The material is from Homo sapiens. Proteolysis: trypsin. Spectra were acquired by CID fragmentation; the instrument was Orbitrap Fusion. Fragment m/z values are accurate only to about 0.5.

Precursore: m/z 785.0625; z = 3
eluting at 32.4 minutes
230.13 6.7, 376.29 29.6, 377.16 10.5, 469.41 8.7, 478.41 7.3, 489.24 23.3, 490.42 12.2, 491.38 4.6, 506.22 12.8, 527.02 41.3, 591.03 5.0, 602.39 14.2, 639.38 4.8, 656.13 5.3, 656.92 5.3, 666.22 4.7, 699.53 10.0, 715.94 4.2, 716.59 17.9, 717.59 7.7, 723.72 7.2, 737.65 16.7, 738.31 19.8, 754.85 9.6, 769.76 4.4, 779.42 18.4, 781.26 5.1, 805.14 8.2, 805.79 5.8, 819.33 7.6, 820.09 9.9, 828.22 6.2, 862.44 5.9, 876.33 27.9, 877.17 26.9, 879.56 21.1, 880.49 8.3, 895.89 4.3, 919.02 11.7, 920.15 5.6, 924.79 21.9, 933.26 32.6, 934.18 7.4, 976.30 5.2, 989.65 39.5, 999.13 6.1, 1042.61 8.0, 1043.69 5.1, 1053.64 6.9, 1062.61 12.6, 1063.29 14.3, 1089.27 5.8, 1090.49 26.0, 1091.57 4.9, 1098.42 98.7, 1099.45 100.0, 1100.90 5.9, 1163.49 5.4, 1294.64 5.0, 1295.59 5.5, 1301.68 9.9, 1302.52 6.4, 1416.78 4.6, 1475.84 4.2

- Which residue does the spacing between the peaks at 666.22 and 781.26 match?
  The distance between the peaks is 115.04, which fits the residue mass of aspartate (D), 115.03.

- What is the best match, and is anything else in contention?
  [TMT6plex]-FEC[Carbamidomethyl]DRDQMYYNLLK[TMT6plex], near certain

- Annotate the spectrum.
  376.29 -> y_1, 469.41 -> b_5 2+, 489.24 -> y_2, 506.22 -> b_2, 527.02 -> b_6 2+, 602.39 -> y_3, 666.22 -> b_3, 716.59 -> y_4, 717.59 -> y_4 isotope, 738.31 -> b_9 2+, 779.42 -> prec-H2O 3+, 781.26 -> b_4, 819.33 -> b_10 2+, 862.44 -> y_5-NH3, 876.33 -> b_11 2+, 879.56 -> y_5, 880.49 -> y_5 isotope, 933.26 -> b_12 2+, 989.65 -> b_13 2+, 1042.61 -> y_6, 1043.69 -> y_6 isotope, 1163.49 -> b_7-NH3, 1301.68 -> y_8, 1302.52 -> y_8 isotope, 1416.78 -> y_9

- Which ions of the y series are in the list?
  y1, y2, y3, y4, y5, y6, y8 and y9.

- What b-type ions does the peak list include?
  b2, b3, b4, b5, b6, b9, b10, b11, b12 and b13.